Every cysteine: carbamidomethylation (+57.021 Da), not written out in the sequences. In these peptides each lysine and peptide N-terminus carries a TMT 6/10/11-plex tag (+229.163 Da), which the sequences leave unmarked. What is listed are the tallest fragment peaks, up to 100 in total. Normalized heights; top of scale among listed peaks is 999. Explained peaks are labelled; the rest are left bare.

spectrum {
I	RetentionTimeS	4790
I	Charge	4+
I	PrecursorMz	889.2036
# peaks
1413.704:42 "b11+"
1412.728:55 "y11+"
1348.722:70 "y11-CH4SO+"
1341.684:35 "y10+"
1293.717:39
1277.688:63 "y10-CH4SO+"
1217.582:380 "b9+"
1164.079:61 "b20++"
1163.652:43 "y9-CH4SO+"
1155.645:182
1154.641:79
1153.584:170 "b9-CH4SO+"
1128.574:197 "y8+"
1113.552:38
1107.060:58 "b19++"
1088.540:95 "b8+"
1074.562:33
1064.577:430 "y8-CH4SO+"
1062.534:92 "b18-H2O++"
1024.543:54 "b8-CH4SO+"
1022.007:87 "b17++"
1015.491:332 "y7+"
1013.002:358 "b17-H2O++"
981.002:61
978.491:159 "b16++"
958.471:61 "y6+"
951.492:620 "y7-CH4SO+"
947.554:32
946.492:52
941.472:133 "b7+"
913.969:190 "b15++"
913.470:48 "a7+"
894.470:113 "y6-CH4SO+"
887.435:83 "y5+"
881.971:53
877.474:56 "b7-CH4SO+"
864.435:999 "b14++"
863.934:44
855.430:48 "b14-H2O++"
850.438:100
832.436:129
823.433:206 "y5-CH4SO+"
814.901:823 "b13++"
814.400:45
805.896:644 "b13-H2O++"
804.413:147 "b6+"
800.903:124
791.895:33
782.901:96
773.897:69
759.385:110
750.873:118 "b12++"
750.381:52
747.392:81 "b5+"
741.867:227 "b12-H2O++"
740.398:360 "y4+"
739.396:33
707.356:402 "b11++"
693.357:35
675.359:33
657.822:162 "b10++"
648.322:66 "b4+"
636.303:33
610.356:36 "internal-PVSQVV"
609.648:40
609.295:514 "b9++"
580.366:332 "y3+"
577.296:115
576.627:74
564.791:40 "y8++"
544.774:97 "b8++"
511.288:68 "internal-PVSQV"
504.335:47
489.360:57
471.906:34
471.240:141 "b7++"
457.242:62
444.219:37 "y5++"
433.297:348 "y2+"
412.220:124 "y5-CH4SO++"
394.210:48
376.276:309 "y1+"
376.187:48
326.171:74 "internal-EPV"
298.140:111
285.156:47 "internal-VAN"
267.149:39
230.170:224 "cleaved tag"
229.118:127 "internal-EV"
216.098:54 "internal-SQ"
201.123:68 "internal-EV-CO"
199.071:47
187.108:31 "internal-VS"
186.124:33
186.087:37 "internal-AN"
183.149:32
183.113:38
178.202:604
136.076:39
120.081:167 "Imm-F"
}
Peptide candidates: {"AM[Oxidation]AEVGHFEPVSQVVESVANVIGAM[Oxidation]CFGK": "99%"}
PTMs: oxidation on M2 and oxidation on M25
Molecular formula: C150[13C]8H251N37[15N]2O47S3
Precursor mass error: +0.9 ppm
Share of listed intensity explained: 79%
Backbone bonds with an ion: 25 of 28
Species: Mus musculus
Precursor neutral mass: 3552.785 Da
Residues whose order the peaks leave open: A1-E4

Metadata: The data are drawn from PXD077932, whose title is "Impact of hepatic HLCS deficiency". The origin of the sample is Mus musculus. Peptides were generated by digestion with trypsin. Recorded with HCD fragmentation (instrument: Orbitrap Fusion Lumos).